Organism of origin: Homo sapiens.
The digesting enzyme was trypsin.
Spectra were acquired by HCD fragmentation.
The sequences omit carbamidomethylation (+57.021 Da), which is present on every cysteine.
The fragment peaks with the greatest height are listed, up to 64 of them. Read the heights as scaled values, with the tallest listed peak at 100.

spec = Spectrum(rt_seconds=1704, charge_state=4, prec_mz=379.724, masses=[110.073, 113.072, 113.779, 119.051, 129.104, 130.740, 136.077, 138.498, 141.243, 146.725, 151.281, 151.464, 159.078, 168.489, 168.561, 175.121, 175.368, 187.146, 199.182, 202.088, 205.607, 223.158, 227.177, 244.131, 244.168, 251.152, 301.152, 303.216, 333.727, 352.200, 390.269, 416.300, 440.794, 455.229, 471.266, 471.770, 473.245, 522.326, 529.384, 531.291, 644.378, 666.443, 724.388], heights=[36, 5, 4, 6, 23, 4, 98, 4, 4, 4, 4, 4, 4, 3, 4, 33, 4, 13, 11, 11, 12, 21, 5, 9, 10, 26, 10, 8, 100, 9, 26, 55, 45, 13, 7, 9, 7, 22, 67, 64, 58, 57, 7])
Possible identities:
#1 KDAGTYTLHIIKR (prob. 99%)
Modified residues: none; Calculated mass: 1514.8569 Da; Protein: Pregnancy-specific beta-1-glycoprotein 9 (PSG9, Q00887); Organism: Homo sapiens; Measured neutral mass: 1514.867 Da; Residues the ladder does not order: K1-D2, A3-T5
Peak identities:
Imm-H 110.073
Imm-Y 136.077
internal-GT 159.078
y1 175.121
internal-II-CO 199.182
internal-LH-CO 223.158
internal-II 227.177
b2 244.131
internal-LH 251.152
y2 303.216
y5(2+) 333.727
internal-TLH 352.200
y6(2+) 390.269
y3 416.300
y7(2+) 440.794
b5-H2O 455.229
y8(2+) 522.326
y4 529.384
y5 666.443